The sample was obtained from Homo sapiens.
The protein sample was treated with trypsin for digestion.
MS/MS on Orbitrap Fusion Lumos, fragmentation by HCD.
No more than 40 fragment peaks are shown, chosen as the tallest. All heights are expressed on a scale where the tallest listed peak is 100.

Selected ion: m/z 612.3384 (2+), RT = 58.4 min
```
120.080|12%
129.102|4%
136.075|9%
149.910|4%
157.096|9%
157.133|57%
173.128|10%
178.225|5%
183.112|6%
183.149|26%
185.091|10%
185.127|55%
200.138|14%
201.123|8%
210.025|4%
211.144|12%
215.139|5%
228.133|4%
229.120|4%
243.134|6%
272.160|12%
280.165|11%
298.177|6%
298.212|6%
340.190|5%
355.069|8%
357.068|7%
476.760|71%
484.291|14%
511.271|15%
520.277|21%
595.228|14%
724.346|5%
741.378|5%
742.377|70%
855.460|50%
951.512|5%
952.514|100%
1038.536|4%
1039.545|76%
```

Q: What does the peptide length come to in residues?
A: Residues: 10.

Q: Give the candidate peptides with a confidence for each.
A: ALSPLEEWLR[Label:13C(6)15N(4)]
Probability correct: 99%

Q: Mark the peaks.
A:
952.514: y7
1039.545: b9
476.760: y7(2+)
742.377: y5
157.133: a2
185.127: b2
855.460: y6
183.149: internal PL-CO
520.277: y8(2+)
511.271: y8-H2O(2+)
484.291: y3
272.160: b3
211.144: internal PL
280.165: internal LSP-H2O
185.091: internal SP
173.128: internal LS-CO
157.096: internal SP-CO
201.123: internal LS
243.134: internal LE
298.212: y2
298.177: internal LSP
183.112: internal LS-H2O
215.139: internal LE-CO
340.190: internal PLE

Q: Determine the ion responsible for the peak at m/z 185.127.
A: Peak at m/z 185.127, assigned b2: the first 2 residues (AL), charge 1+.